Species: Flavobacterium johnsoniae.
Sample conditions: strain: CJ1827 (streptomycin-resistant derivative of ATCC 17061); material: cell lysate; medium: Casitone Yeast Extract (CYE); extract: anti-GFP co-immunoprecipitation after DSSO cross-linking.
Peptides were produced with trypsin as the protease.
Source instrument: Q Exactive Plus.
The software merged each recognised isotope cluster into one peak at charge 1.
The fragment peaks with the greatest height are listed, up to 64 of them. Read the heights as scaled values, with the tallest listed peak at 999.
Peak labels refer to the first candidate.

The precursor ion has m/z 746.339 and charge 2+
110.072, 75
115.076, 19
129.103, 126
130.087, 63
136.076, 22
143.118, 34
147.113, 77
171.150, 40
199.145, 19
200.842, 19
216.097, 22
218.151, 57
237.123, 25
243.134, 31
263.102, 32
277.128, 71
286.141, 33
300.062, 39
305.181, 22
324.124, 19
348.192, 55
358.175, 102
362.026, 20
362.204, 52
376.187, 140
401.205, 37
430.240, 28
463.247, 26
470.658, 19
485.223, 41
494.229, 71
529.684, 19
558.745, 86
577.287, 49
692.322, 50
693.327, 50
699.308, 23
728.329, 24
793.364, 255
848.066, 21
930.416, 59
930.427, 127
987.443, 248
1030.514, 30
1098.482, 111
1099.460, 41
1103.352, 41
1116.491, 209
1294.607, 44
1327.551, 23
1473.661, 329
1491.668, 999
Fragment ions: 147.113 (y1), 218.151 (y2), 305.181 (y3), 362.204 (y4), 463.247 (y5), 577.287 (y6), 692.322 (y7), 793.364 (y8), 930.427 (y9), 987.443 (y10), 494.229 (y10^2+), 1116.491 (y11), 558.745 (y11^2+), 263.102 (b2), 376.187 (b3), 699.308 (b6), 129.103 (y1-H2O), 130.087 (y1-NH3), 485.223 (y10-H2O^2+), 1098.482 (y11-H2O), 1099.460 (y11-NH3), 358.175 (b3-H2O), 1327.551 (b13-H2O), 348.192 (a3), 1491.668 (p), 216.097 (int(NT)), 243.134 (int(IE)), 110.072 (H immonium)
Ranked matches:
1. (fo)-FSIEGHTDNTGSAK (confidence 0.75)
2. FS(fo)IEGHTDNTGSAK (confidence 0.10)
Protein's organism: Flavobacterium johnsoniae